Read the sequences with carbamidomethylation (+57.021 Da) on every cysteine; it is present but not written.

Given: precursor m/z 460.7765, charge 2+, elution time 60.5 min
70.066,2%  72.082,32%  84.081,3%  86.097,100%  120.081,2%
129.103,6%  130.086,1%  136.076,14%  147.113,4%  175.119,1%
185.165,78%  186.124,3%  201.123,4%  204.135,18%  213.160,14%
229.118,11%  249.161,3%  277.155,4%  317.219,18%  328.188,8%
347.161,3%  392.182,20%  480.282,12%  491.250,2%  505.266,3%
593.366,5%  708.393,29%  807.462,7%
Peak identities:
ion	m/z
immonium V	72.082
immonium K-NH3	84.081
immonium L/I	86.097
y1-H2O	129.103
y1-NH3	130.086
immonium Y	136.076
y1	147.113
a2	185.165
y2-H2O	186.124
int(DI-CO)	201.123
y2	204.135
b2	213.160
int(DI)	229.118
int(IY-CO)	249.161
int(IY)	277.155
y3	317.219
b3	328.188
int(DIY)	392.182
y4	480.282
int(VDIY)	491.250
int(DIYL)	505.266
y5	593.366
y6	708.393
y7	807.462
Candidates:
#1 LVDIYLGK [0.99]
Molecular formula: C44H73N9O12; Calculated monoisotopic mass: 919.5379 Da; Error: +0.6 ppm; Matched intensity: 98%; Backbone bonds with an ion: 7 of 7; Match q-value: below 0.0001; From protein: fructose-bisphosphate aldolase (Pden_1920, A1B3C0); Species: Paracoccus denitrificans; Precursor neutral mass: 919.538 Da

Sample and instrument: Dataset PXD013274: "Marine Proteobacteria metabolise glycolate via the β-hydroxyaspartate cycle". Organism: Paracoccus denitrificans PD1222. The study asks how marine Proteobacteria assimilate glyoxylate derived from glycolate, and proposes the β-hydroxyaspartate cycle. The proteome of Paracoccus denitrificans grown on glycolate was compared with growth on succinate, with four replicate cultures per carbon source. The peptides result from digestion with trypsin. The instrument used was Q Exactive.